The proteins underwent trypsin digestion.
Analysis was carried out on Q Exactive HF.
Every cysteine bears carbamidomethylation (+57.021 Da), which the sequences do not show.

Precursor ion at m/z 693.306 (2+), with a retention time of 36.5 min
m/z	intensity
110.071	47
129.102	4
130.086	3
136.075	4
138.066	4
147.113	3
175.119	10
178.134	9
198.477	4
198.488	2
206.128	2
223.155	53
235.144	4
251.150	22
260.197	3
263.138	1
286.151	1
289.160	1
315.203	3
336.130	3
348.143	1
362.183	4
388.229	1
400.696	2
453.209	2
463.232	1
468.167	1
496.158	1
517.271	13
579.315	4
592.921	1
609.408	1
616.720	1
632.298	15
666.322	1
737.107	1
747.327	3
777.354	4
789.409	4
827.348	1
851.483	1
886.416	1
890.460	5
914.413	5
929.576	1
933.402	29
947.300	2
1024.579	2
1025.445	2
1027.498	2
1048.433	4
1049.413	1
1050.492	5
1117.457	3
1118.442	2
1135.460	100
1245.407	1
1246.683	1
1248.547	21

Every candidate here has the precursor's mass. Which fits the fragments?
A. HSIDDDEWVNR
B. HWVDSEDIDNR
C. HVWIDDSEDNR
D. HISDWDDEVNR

Candidate D: HISDWDDEVNR. Count the b and y ions that match: 7 for A, 5 for B, 3 for C and 12 for D.

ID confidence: 0.99
Peak identities: 175.12 y1 +R | 289.16 y2 +N | 388.23 y3 +V | 517.27 y4 +E | 632.30 y5 +D | 747.33 y6 +D | 933.40 y7 +W | 1048.43 y8 +D | 1135.46 y9 +S | 1248.55 y10 +I | 251.15 b2 +HI | 453.21 b4 +SD | 1117.46 y9-H2O | 1118.44 y9-NH3 | 223.16 a2 | 110.07 Imm-H